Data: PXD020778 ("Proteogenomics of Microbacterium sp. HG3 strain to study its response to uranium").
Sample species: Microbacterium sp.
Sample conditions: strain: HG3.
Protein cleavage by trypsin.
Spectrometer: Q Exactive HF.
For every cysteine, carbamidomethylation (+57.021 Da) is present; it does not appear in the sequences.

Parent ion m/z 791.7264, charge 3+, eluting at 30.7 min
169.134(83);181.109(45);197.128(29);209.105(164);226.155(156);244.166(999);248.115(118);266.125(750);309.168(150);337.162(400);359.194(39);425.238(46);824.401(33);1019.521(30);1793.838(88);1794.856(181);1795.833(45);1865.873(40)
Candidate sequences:
* AGHAPATRPADDLSACNPVIDPK, probability 0.60
Explained peaks:
y2+	244.17
b3+	266.13
b4+	337.16
HA internal	209.11
y2-H2O+	226.16
a4+	309.17
b3-H2O+	248.12
PV-CO internal	169.13
PVID internal	425.24
HA-CO internal	181.11
y3+	359.19
PV internal	197.13